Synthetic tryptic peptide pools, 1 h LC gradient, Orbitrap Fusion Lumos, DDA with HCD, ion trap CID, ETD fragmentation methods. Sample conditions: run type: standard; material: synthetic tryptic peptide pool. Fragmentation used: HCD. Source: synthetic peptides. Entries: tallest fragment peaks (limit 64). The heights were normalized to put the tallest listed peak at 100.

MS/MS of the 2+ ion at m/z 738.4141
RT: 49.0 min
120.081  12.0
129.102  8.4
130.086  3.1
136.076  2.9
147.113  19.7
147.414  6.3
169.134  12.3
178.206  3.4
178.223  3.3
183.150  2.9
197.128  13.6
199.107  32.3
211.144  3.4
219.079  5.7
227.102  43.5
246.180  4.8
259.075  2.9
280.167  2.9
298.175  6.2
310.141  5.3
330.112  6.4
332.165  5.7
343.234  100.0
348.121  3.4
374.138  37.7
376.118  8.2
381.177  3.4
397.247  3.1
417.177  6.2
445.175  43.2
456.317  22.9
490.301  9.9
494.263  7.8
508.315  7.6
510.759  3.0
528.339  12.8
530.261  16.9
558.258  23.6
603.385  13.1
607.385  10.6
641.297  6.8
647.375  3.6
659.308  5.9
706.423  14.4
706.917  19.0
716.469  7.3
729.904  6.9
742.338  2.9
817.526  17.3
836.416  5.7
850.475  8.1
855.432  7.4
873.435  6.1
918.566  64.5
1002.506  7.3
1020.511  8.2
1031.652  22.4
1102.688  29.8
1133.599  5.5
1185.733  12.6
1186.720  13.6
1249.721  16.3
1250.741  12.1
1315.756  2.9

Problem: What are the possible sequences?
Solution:
* PEM(ox)AITTLFLPVK (confidence 99%)

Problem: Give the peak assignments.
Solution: y1 = 147.113, y2 = 246.180, y3 = 343.234, y4 = 456.317, y5 = 603.385, y6 = 716.469, y7 = 817.526, y8 = 918.566, y9 = 1031.652, y10 = 1102.688, y11 = 1249.721, b2 = 227.102, b3 = 374.138, b4 = 445.175, b5 = 558.258, b6 = 659.308, b8 = 873.435, b9 = 1020.511, b10 = 1133.599, y1-H2O = 129.102, y1-NH3 = 130.086, y11-CH4SO = 1185.733, b3-CH4SO = 310.141, b4-CH4SO = 381.177, b5-CH4SO = 494.263, b6-H2O = 641.297, b7-H2O = 742.338, b8-H2O = 855.432, b9-H2O = 1002.506, a2 = 199.107, a4 = 417.177, a5 = 530.261, parent-CH4SO++ = 706.423, parent-NH3++ = 729.904, int. PV-CO = 169.134, int. LP-CO = 183.150, int. PV = 197.128, int. LP = 211.144, int. M(ox)A = 219.079, int. EM(ox)A-H2O = 330.112, int. M(ox)AI = 332.165, int. EM(ox)A = 348.121, immonium F = 120.081, parent-CH4SO++ M+1 = 706.917, y11-CH4SO M+1 = 1186.720, y11 M+1 = 1250.741

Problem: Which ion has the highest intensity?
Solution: Ion y3 is the peak at m/z 343.234: the last 3 residues (PVK), charge 1+.